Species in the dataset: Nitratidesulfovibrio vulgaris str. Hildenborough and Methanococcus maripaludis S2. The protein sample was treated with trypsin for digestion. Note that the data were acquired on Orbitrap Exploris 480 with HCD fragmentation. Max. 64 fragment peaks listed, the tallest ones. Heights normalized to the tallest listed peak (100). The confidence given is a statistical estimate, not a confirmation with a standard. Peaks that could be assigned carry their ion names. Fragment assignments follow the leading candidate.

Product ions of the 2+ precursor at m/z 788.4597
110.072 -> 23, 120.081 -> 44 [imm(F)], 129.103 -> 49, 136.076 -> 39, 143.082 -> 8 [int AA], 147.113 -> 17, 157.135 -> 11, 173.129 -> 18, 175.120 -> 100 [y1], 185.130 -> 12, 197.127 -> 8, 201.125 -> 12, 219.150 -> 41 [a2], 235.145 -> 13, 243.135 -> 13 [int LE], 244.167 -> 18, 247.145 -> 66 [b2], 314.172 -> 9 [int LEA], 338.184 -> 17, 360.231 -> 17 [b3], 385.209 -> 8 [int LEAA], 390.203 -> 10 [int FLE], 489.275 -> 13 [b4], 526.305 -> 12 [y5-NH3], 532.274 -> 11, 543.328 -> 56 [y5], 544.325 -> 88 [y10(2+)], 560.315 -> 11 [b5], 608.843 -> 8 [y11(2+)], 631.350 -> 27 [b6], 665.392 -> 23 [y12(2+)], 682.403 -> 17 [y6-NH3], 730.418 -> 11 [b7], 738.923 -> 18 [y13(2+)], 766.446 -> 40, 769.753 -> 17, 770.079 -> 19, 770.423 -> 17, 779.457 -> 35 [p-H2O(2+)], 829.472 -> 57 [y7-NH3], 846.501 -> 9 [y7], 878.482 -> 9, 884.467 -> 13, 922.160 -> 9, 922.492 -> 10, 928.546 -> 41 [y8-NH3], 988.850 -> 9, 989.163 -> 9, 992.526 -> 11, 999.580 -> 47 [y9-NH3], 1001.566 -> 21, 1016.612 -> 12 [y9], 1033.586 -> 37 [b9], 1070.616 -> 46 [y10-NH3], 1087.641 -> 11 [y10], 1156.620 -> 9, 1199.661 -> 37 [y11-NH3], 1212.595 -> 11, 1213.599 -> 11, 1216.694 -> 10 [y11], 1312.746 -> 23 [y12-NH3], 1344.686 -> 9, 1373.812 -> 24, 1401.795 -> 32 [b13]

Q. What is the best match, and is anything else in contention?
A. VFLEAAVFRPGTIR (99%)

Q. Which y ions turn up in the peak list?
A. y1, y5, y7, y9, y10, y11, y12 and y13.

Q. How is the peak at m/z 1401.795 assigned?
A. m/z 1401.795, ion b13, the first 13 residues (VFLEAAVFRPGTI), charge 1+.